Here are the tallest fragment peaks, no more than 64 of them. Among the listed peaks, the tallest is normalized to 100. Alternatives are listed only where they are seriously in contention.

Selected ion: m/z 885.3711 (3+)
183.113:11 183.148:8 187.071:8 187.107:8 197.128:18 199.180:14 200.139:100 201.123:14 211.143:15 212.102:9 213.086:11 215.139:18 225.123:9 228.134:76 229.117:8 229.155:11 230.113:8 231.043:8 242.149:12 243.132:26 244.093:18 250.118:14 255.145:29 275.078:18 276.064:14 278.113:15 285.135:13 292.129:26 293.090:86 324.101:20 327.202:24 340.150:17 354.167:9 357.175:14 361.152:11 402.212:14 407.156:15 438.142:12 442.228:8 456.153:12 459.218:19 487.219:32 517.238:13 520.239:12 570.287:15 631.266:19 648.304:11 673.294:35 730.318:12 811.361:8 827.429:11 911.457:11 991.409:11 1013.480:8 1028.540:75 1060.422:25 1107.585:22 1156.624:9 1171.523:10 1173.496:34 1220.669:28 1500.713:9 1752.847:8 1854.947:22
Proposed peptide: [Carbamidomethyl]-GIVDQC[Carbamidomethyl]C[Carbamidomethyl]TSIC[Carbamidomethyl]SLYQLENYC[Carbamidomethyl]N (uncertain)
Observed mass: 2653.091 Da
Identified fragments: y2 (293.090), y3 (456.153), b2 (228.134), b3 (327.202), b4 (442.228), b5 (570.287), b6 (730.318), y2-18 (275.078), y2-17 (276.064), y3-18 (438.142), b9-18 (1060.422), b10-18 (1173.496), a2 (200.139), int. LEN (357.175), int. SIC[Carbamidomethyl] (361.152), int. ENY (407.156), int. LENY (520.239)

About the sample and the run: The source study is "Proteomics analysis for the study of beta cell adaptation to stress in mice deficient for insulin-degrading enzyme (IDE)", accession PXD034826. The sample derives from Mus musculus. The sample was digested using trypsin. Run on timsTOF. Charge deconvolution was applied to those fragments whose charge was readable.